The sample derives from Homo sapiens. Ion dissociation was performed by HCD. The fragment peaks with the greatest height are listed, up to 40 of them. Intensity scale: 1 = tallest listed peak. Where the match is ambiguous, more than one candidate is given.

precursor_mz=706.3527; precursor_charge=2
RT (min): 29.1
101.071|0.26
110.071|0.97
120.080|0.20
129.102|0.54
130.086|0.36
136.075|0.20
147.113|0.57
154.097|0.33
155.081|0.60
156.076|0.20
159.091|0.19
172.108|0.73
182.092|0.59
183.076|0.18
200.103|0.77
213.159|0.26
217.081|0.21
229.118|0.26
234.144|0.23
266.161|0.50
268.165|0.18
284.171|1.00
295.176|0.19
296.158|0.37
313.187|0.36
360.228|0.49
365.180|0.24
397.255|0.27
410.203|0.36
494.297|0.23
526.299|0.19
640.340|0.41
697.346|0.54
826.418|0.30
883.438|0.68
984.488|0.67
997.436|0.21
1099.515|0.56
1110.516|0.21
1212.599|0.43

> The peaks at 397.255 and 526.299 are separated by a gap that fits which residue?
The interval measures 129.044 and matches glutamate (E), residue mass 129.043.

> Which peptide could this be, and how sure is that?
QALDTGWNELHK
Confidence in the match: near certain, 99%
Other candidates: none found

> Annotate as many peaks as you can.
y1	147.113
y2	284.171
y3	397.255
y4	526.299
y5	640.340
y6	826.418
y7	883.438
y8	984.488
y9	1099.515
y10	1212.599
b2	200.103
b3	313.187
y1-H2O	129.102
y1-NH3	130.086
y2-H2O	266.161
b2-H2O	182.092
b2-NH3	183.076
b3-H2O	295.176
b3-NH3	296.158
b4-H2O	410.203
b9-H2O	997.436
b10-H2O	1110.516
a1	101.071
a2	172.108
precursor-H2O++	697.346
internal-DT	217.081
internal-LD	229.118
Imm-H	110.071
Imm-W	159.091

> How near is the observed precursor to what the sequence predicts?
Taking 706.3519 as the calculated m/z, the error equals +1.2 ppm.

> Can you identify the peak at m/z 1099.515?
m/z 1099.515 = y9; the last 9 residues (DTGWNELHK), charge 1+.